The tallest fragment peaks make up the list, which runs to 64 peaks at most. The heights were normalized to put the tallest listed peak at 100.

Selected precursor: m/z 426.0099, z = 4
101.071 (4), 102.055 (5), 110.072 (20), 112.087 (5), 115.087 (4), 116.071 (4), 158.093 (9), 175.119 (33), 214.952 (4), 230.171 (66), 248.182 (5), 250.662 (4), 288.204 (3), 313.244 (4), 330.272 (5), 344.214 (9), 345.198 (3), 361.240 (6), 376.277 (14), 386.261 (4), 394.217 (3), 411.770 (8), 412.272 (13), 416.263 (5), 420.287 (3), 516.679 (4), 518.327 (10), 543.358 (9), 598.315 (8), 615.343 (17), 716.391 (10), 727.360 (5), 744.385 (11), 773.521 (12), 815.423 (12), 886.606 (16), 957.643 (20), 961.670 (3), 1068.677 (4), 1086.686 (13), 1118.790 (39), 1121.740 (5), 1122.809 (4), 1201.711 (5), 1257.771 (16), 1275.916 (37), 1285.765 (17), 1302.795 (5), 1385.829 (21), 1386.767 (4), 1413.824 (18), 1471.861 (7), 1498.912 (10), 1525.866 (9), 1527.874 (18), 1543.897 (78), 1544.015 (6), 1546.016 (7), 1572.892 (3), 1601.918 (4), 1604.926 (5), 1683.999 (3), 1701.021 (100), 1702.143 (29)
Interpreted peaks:
* 175.119 = y1 +R
* 288.204 = y2 +L
* 416.263 = y3 +Q
* 773.521 = y4 +K[TMT6plex]
* 886.606 = y5 +I
* 957.643 = y6 +A
* 1086.686 = y7 +E
* 1201.711 = y8 +D
* 344.214 = b1 +[TMT6plex]-N
* 250.662 = b2 2+ +R
* 615.343 = b3 +D
* 744.385 = b4 +E
* 815.423 = b5 +A
* 1285.765 = b7 +IK[TMT6plex]
* 1413.824 = b8 +Q
* 158.093 = y1-NH3
* 1068.677 = y7-H2O
* 598.315 = b3-NH3
* 727.360 = b4-NH3
* 716.391 = a4
* 1257.771 = a7
* 1385.829 = a8
* 1701.021 = prec
* 101.071 = immonium Q
* 102.055 = immonium E
* 112.087 = immonium R-NH3
* 230.171 = cleaved tag
What it could be: {"[TMT6plex]-NRDEAIK[TMT6plex]QLR": "99%"}
PTMs: a TMT 6/10/11-plex tag on the N-terminus and a TMT 6/10/11-plex tag on K7 | Formula: C67[13C]8H131N21[15N]2O21 | Theoretical neutral mass: 1700.0099 Da | Mass error: +0.4 ppm | Intensity explained: 53% | Bond coverage: 9 of 9 | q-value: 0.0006 | Protein match: Myosin-9 (MYH9, P35579) | Species: Homo sapiens | Stretches of unproven order: none

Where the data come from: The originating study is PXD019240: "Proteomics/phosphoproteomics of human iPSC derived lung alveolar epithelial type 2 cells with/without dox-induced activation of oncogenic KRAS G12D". The sample material stems from Homo sapiens. Experimental condition: strain: iPSC line with NKX2-1 GFP and SFTPC tdTomato reporters; material: iPSC-derived alveolar epithelial type 2 cells; genotype: doxycycline-inducible KRAS G12D in AAVS1; extract: whole proteome; tmt mix: doxycycline vs vehicle. Proteins were proteolysed with trypsin. The data come from Q Exactive HF-X. Processing: isotope clusters collapsed and converted to charge 1; other peaks left as measured.